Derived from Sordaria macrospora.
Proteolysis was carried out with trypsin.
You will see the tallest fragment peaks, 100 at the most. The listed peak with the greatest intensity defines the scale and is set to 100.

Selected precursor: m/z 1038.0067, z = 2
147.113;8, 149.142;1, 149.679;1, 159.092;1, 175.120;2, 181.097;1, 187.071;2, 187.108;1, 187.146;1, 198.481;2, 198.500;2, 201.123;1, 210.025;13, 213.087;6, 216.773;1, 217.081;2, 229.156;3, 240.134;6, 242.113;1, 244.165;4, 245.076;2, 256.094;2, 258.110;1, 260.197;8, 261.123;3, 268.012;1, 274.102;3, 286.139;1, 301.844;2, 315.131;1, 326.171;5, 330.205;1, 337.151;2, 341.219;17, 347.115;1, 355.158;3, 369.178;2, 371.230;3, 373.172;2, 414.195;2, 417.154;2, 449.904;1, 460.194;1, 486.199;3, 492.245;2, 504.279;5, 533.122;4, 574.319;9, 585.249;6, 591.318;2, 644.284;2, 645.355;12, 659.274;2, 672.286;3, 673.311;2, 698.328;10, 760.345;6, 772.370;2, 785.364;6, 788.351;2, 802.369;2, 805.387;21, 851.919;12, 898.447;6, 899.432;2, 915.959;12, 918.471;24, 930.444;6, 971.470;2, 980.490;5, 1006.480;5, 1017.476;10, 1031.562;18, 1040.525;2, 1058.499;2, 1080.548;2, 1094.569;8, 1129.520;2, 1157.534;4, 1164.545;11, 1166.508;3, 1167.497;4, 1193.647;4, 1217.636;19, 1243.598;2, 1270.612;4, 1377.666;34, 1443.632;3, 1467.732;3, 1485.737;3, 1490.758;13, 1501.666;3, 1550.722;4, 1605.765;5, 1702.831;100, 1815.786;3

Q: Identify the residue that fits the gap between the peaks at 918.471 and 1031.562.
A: For a gap of 113.091, the match is leucine or isoleucine (L/I), with residue mass 113.084.

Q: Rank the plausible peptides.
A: DEKPDIC(+57.02)WLLC(+57.02)AGQELK
Match confidence: 90%

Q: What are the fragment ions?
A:
147.11 y1
159.09 imm. W
213.09 PD internal
217.08 a2
245.08 b2
258.11 QE internal
260.20 y2
315.13 GQE internal
326.17 PDI internal
347.12 C(+57.02)W internal
355.16 b3-H2O
371.23 y3-H2O
373.17 b3
417.15 C(+57.02)AGQ internal
486.20 PDIC(+57.02) internal
574.32 y5
585.25 b5
645.36 y6
698.33 b6
785.36 PDIC(+57.02)WL internal
788.35 y7-NH3
805.39 y7
851.92 y14++
915.96 y15++
918.47 y8
971.47 y16-H2O++
980.49 y16++
1031.56 y9
1157.53 b9
1217.64 y10
1270.61 b10
1377.67 y11
1490.76 y12
1501.67 b12
1605.77 y13
1702.83 y14
1815.79 b15

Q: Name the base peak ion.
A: The ion at m/z 1702.831 is y14, corresponding to the last 14 residues (PDICWLLCAGQELK), charge 1+.